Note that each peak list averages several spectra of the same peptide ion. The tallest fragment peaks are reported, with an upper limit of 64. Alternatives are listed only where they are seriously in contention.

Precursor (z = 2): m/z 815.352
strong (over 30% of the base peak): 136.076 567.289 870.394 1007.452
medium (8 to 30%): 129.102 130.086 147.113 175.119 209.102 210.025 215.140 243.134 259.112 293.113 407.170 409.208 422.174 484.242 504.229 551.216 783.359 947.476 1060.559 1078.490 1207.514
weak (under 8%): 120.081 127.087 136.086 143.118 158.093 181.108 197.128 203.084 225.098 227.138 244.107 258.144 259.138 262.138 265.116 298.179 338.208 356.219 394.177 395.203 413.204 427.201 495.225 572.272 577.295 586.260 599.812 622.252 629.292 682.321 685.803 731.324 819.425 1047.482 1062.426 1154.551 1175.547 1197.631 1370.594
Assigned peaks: 175.12 y_1 +R | 567.29 y_4 +YQT | 682.32 y_5 +D | 783.36 y_6 +T | 870.39 y_7 +S | 1007.45 y_8 +H | 504.23 y_8 2+ | 1078.49 y_9 +A | 158.09 y_1-NH3 | 259.14 y_2-NH3 | 495.23 y_8-H2O 2+ | 181.11 internal AH-CO | 209.10 internal AH | 225.10 internal HS | 136.08 imm. Y
Peptide: MVY(+28.99)EAHSTDYQTR, confident, 99%
Modified residues: nitrosylation on Y3 | Calculated mass: 1628.6889 Da | Intensity explained: 46%

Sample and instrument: Sample: Escherichia coli. Ion dissociation was performed by HCD.